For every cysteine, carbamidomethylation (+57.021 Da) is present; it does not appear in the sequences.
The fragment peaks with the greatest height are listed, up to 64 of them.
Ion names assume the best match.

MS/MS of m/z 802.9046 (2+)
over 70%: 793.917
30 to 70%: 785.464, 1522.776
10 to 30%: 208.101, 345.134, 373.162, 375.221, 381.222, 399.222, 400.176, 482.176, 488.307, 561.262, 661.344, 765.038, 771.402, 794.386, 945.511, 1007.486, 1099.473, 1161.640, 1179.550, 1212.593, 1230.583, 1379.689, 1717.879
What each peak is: 375.221 [y3+], 488.307 [y4+], 785.464 [y7+], 945.511 [y8+], 1379.689 [y12+], 1230.583 [b11+], 1099.473 [b10-H2O+], 794.386 [p-NH3++]
Match: QPLSSM[Oxidation]CPSIILDK (confidence 90%)
Mods: oxidation on M6 | Explained intensity: 32% | Bond coverage: 5 of 13 | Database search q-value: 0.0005 | Protein: Glutathione hydrolase 1 proenzyme (Ggt1, Q60928) | Residues: 447-460 | Observed mass: 1603.795 Da | Stretches of unproven order: Q1-P2, L3-M6, P8-I10, L12-K14

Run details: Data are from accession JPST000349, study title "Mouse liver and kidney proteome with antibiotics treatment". Derived from Mus musculus. Cleaved with trypsin. Spectrometer: TripleTOF 5600.